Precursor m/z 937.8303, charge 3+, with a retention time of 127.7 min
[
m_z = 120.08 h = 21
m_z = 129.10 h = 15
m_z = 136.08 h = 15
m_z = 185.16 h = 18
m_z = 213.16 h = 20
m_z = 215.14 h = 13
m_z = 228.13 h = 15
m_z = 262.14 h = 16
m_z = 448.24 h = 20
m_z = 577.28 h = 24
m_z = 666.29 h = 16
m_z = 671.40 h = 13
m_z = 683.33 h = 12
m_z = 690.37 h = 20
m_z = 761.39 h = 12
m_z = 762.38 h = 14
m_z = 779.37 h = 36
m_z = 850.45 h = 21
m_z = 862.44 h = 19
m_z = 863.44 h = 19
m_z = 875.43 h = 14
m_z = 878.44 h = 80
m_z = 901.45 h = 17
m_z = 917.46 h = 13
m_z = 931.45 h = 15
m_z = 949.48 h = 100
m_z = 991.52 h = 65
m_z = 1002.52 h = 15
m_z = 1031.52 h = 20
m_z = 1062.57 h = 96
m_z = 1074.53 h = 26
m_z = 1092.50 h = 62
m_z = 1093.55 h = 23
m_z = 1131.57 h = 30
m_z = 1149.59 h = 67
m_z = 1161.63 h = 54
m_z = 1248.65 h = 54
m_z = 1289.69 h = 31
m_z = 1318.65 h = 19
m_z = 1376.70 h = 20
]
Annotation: y2 +DK (262.14); y4 +SV (448.24); y5 +E (577.28); y6 +L (690.37); y7 +A (761.39); y8 +T (862.44); y9 +S (949.48); y10 +L (1062.57); y11 +V (1161.63); y13 +GA (1289.69); y14 +S (1376.70); y1-H2O (129.10); y9-H2O (931.45); b11-NH3 (1131.57); int GAV (228.13)
ID: ANDINHLVLTGVSTSGAVLSTALESVDK (fairly high, 90%)
Modified residues: none; Formula: C120H203N33O44; Matched intensity: 41%; Order not fixed by the main ion series: A1-T14, G16-A17, S25-V26, D27-K28

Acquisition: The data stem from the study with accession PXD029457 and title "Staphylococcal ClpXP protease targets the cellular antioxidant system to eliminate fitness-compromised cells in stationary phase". The sample originates from Staphylococcus aureus. Proteins were digested with trypsin. For these measurements the instrument was Orbitrap Fusion Lumos.